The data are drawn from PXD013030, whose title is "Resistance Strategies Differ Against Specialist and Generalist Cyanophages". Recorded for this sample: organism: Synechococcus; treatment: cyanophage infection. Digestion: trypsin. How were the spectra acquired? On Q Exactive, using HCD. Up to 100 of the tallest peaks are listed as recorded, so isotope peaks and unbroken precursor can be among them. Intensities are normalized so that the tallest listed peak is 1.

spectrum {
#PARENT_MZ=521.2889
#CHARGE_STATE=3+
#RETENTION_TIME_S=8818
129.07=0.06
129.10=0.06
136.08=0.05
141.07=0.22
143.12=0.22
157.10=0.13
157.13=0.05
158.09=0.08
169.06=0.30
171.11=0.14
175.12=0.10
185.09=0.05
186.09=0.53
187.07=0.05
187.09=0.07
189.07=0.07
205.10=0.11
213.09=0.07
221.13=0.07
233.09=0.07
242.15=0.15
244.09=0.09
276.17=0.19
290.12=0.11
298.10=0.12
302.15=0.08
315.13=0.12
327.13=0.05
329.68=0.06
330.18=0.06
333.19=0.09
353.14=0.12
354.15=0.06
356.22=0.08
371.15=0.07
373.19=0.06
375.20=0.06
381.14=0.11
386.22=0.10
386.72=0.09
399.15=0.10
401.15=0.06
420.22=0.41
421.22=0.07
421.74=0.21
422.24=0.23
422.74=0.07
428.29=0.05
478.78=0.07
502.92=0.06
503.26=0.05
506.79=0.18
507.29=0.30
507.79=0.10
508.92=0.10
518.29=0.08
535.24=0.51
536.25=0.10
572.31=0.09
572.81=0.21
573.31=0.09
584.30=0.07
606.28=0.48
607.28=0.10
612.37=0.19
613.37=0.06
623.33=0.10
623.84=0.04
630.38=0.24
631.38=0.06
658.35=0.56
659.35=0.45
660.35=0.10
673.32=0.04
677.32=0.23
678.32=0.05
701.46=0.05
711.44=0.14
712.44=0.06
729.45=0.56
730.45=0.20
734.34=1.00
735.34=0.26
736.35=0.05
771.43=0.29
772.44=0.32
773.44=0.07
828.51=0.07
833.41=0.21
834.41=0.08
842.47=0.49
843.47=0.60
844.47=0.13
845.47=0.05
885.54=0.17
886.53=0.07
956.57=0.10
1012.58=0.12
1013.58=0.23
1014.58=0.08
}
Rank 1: KSVITTVVGAADSASR
Confidence: very strong
Mods: none
Elemental formula: C65H116N20O24
Theoretical neutral mass: 1560.8471 Da
Precursor error: -1.4 ppm
Intensity explained: 38%
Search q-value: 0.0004
Measured neutral mass: 1560.845 Da
Matched peaks: 175.12 y(1) +R, 333.19 y(3) +AS, 420.22 y(4) +S, 535.24 y(5) +D, 606.28 y(6) +A, 677.32 y(7) +A, 734.34 y(8) +G, 833.41 y(9) +V, 428.29 b(4), 630.38 b(6) +TT, 729.45 b(7) +V, 828.51 b(8) +V, 885.54 b(9) +G, 956.57 b(10) +A, 158.09 y(1)-NH3, 612.37 b(6)-H2O, 711.44 b(7)-H2O, 356.22 b(7)-H2O 2+, 701.46 a(7), 315.13 internal GAAD, 421.22 y(4) iso1, 536.25 y(5) iso1, 607.28 y(6) iso1, 613.37 b(6)-H2O iso1, 631.38 b(6) iso1, 678.32 y(7) iso1, 712.44 b(7)-H2O iso1, 730.45 b(7) iso1, 735.34 y(8) iso1, 736.35 y(8) iso2, 834.41 y(9) iso1, 886.53 b(9) iso1